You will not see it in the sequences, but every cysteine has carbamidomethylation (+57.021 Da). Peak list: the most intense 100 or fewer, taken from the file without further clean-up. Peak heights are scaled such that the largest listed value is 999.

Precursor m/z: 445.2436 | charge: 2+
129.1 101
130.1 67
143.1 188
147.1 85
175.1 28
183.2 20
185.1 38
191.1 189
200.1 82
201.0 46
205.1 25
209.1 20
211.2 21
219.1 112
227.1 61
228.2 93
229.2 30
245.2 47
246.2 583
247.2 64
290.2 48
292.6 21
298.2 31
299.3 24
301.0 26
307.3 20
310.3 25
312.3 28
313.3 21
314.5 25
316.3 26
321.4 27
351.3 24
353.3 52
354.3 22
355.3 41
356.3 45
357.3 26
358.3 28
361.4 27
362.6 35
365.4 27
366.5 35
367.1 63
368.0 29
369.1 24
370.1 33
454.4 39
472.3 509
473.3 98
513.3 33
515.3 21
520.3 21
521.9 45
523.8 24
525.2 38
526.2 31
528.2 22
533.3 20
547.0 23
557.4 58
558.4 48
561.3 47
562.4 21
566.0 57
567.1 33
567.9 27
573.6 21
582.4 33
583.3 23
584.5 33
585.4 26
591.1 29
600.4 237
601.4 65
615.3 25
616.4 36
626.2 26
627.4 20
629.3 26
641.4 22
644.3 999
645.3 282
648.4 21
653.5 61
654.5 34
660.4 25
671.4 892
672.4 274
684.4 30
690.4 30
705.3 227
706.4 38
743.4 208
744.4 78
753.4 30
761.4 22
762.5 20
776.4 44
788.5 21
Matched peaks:
147.1: y1 +K
246.2: y2 +V
472.3: y4 +PE
600.4: y5 +K
671.4: y6 +A
219.1: b2 +SM
290.2: b3 +A
515.3: b5 +KP
644.3: b6 +E
743.4: b7 +V
129.1: y1-18
228.2: y2-18
582.4: y5-18
191.1: a2
473.3: y4 iso1
601.4: y5 iso1
645.3: b6 iso1
672.4: y6 iso1
744.4: b7 iso1
Peptide call: SMAKPEVK
How sure: very strong
Precursor mass error: -1.4 ppm
Bonds covered: 6 of 7
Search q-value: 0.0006
Protein match: Phosphate-binding protein (pstS, Q6MMH3)
Precursor neutral mass: 888.473 Da

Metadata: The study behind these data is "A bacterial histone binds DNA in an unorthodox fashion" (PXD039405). Digestion enzyme: trypsin. The fragmentation method was CID. Expect fragment mass errors of up to 0.5 m/z.